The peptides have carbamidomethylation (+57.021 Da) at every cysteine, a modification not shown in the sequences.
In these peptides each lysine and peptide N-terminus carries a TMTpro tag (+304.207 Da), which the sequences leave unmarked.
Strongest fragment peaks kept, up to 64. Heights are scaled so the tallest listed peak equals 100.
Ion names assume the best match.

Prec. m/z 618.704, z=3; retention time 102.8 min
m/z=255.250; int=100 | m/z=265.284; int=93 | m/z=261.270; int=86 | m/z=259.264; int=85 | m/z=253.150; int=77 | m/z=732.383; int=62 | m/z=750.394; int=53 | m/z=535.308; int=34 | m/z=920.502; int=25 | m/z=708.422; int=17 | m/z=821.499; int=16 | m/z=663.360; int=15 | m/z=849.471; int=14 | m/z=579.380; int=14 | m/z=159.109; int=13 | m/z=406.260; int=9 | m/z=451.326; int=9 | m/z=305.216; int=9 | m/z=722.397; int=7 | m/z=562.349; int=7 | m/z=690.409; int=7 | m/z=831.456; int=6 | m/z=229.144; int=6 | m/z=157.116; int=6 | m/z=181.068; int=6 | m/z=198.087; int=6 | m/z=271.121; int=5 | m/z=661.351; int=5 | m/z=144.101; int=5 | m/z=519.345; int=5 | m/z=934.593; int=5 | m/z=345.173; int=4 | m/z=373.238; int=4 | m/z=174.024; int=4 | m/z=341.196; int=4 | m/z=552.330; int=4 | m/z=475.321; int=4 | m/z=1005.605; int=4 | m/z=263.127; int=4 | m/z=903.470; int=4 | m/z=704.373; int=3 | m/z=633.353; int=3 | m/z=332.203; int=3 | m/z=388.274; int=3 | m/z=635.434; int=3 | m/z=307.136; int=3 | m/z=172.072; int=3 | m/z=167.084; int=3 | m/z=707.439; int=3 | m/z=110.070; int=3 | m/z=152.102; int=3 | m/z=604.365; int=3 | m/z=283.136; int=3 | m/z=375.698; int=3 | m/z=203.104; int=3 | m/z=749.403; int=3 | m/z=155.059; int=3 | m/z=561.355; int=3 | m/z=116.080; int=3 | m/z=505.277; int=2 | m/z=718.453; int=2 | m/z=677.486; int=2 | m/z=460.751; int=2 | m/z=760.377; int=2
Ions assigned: 305.216 -> cleaved tag, 406.260 -> b1, 451.326 -> y1, 535.308 -> b2, 562.349 -> y2-NH3, 579.380 -> y2, 663.360 -> b3, 690.409 -> y3-H2O, 708.422 -> y3, 722.397 -> a4, 732.383 -> b4-H2O, 750.394 -> b4, 821.499 -> y4, 831.456 -> b5-H2O, 849.471 -> b5, 903.470 -> b6-NH3, 920.502 -> b6, 934.593 -> y5
Candidate: TEQSVALLEQK
Estimated confidence: 0.90
Mods: only the fixed ones | Monoisotopic mass: 1853.0755 Da | Observed mass: 1853.090 Da | Order not shown by the fragments: none

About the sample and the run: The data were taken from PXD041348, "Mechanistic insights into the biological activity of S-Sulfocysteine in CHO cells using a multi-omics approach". organism=Cricetulus griseus. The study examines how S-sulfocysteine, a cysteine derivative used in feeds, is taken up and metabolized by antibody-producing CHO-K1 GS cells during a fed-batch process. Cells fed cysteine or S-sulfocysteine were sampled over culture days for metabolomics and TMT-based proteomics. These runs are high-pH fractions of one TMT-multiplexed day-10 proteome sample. Cleavage enzyme: trypsin. Instrument used: timsTOF Pro.